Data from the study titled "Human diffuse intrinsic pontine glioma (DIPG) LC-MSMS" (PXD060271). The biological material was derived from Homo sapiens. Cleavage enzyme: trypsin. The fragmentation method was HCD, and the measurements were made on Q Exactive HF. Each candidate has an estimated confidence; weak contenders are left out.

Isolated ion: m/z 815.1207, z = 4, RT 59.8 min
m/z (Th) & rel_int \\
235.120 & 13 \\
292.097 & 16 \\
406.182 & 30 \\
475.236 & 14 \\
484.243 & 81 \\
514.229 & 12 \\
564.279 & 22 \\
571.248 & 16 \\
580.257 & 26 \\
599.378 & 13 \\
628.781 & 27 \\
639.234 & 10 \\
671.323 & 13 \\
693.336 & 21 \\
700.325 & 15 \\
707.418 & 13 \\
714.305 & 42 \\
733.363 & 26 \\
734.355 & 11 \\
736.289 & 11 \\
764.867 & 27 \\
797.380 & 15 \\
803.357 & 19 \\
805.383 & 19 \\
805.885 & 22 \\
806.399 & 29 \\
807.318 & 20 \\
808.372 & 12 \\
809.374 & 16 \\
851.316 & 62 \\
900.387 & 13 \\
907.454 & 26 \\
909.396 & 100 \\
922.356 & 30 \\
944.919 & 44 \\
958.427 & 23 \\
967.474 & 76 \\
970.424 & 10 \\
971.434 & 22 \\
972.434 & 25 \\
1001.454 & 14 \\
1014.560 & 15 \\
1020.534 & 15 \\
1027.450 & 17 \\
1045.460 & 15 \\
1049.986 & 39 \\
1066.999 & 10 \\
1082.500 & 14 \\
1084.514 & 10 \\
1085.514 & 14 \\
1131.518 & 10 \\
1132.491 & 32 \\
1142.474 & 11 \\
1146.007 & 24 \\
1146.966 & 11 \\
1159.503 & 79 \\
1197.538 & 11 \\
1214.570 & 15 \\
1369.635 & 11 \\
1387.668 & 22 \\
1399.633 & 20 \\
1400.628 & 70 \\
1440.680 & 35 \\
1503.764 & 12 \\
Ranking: {"PERDSEPFSNPLAPDGHDVDDPHSFHQSK": "90%"}
Modified residues: none | Chemical formula: C140H201N41O50 | Monoisotopic mass: 3256.4446 Da | Cleavages seen: 13 of 28 | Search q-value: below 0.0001 | From protein: Protein Red (IK, Q13123) | Taxon: Homo sapiens
Fragment ions: 909.40: y16^2, 484.24: y8^2, 1159.50: b10, 967.47: y8, 944.92: y17^2, 714.31: b6, 1049.99: y19^2, 1440.68: b13, 406.18: b7^2, 628.78: b11^2, 580.26: b10^2, 733.36: y6, 972.43: b18-18^2, 1146.01: b21^2, 958.43: b8, 803.36: y14^2, 1027.45: b9-18, 571.25: b10-18^2, 1045.46: b9, 700.33: y19^3, 1001.45: y18^2, 1082.50: y9, 475.24: y8-18^2, 235.12: internal PH, 900.39: y16-18^2, 514.23: b9-18^2, 1197.54: y10, 1369.64: b12, 1142.47: b10-17